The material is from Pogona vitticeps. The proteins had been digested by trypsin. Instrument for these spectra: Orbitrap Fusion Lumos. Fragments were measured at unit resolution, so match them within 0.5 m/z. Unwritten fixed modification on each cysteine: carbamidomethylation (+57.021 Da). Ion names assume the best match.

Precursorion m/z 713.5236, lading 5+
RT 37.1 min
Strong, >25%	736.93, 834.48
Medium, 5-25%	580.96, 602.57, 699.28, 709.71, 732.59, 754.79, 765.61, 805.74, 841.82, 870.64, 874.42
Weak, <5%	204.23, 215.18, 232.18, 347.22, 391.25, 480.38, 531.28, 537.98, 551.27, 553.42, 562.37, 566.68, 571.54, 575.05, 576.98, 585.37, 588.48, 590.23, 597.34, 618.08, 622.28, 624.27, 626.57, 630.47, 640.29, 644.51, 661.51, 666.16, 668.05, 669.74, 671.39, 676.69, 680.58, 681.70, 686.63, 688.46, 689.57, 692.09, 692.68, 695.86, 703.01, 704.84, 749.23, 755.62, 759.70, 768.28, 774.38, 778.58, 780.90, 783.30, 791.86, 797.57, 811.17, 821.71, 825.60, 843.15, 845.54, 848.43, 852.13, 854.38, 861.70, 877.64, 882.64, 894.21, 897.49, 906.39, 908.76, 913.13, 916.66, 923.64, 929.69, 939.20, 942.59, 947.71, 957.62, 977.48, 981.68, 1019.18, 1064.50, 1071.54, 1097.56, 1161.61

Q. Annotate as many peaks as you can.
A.
- 671.39: y7
- 870.64: y16^2
- 939.20: y17^2 +H
- 232.18: b2 +AC
- 622.28: b5 +DCD
- 834.48: y22-H2O^3

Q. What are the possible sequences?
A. ACDCDPRGIEKPQCHPLTGHCSCRPGVSGVR
ID confidence: 0.99

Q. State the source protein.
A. Laminin subunit beta-2 (LAMB2, A0A6J0TR89), residues 1122 to 1152.

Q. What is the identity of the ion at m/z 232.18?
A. Assignment for m/z 232.18: b2, i.e. the first 2 residues (AC), charge 1+.